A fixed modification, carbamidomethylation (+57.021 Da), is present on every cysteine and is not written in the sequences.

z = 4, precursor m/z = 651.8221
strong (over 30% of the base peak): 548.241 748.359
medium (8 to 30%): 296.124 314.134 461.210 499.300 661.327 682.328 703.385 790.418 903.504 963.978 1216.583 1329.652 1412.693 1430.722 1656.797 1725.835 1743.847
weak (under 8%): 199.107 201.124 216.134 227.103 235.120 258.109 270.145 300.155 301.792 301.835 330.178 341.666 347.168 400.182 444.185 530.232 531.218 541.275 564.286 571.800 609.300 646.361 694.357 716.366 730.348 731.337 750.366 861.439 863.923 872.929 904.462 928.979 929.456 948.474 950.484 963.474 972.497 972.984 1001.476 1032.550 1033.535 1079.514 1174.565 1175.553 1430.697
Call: SKNPHWTVEHITPESLSISNGDR
Posterior probability: 90%
Close rivals: n/a
Modifications: none
Elemental formula: C112H174N34O38
Calculated mass: 2603.2728 Da
Mass error: -5.2 ppm
Bond coverage: 16 of 22
Organism: Sordaria macrospora
Observed mass: 2603.259 Da
Order not fixed by the main ion series: S1-K2, P4-H5, T7-V8, P13-E14, G21-R23
Peak assignments:
m/z 548.241: y5
m/z 748.359: y7
m/z 661.327: y6
m/z 1725.835: b15-18
m/z 1743.847: b15
m/z 461.210: y4
m/z 1430.722: b12
m/z 1329.652: b11
m/z 963.978: b17-17^2+
m/z 1656.797: b14
m/z 1216.583: b10
m/z 296.124: int(PES-18)
m/z 314.134: int(PES)
m/z 1412.693: b12-18
m/z 201.124: int(TV)
m/z 347.168: y3
m/z 863.923: b15-17^2+
m/z 227.103: int(PE)
m/z 216.134: b2
m/z 963.474: b17-18^2+
m/z 330.178: b3
m/z 199.107: b2-17
m/z 531.218: y5-17
m/z 731.337: y7-17
m/z 444.185: y4-17
m/z 1174.565: y11
m/z 730.348: y7-18
m/z 948.474: y9
m/z 1079.514: b9
m/z 972.497: b17^2+
m/z 564.286: b5
m/z 530.232: y5-18
m/z 861.439: y8
m/z 928.979: b16^2+
m/z 235.120: int(PH)
m/z 950.484: b8
m/z 750.366: b6
Probable second peptide in the scan: AAQELSGFPVQR (2+, m/z 651.84): b4 400.182, y4 499.300, y6 703.385, y7 790.418, y8 903.504, y9 1032.550

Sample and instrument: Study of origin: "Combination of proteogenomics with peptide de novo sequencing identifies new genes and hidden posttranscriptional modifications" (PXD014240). Material from Sordaria macrospora was analysed. Conditions of this sample: strain: R19027 (wild type); genotype: wild type; genome: PRJNA391581; material: mycelium; time: 7 days; medium: BMM liquid medium; method: trypsin digestion, pH 8. Enzyme used for proteolysis: trypsin.